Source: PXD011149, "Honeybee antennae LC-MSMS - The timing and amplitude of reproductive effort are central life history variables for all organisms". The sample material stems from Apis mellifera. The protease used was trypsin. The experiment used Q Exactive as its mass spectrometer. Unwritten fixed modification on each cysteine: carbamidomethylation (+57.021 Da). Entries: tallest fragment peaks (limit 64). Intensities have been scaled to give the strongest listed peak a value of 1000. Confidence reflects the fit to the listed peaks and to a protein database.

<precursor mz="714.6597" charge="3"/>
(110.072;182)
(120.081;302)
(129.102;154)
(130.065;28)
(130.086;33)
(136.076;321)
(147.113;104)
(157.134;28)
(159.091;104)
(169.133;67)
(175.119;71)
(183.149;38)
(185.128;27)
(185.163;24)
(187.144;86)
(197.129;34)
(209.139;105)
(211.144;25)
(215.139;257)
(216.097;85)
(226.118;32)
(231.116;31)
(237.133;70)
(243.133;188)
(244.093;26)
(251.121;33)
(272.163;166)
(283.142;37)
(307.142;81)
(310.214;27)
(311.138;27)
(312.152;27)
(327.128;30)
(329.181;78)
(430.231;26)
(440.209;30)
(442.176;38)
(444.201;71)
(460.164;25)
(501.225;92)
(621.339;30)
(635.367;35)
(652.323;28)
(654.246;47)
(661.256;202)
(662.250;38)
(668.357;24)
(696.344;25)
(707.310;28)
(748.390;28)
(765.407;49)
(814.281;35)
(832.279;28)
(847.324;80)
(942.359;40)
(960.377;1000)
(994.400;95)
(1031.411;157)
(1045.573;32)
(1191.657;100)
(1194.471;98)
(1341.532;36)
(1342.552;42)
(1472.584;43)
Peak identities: y(1) = 147.113; y(2) = 307.142; y(3) = 444.201; y(4) = 501.225; y(5) = 661.256; y(6) = 847.324; y(7) = 960.377; y(8) = 1031.411; y(9) = 1194.471; y(10) = 1341.532; y(11) = 1472.584; b(2) = 243.133; y(1)-H2O = 129.102; y(1)-NH3 = 130.086; b(4)-H2O = 440.209; a(2) = 215.139; a(3) = 329.181; internal NT = 216.097; internal VM = 231.116; internal EN = 244.093; internal FY-CO = 283.142; internal FY = 311.138; internal MFY = 442.176; internal P(ox)WC = 460.164; internal P(ox)WCGH = 654.246; imm H = 110.072; imm F = 120.081; imm Y = 136.076; imm W = 159.091
Possible identities:
  LENTLVMFYAP(ox)WCGHCK	60%
  LENTLVMFYAPW(ox)CGHCK	35%
Too few site-determining ions to place the modification firmly.
From protein: Protein disulfide-isomerase (LOC409911, A0A7M7TFL1)
Location: 38-54
Organism: Apis mellifera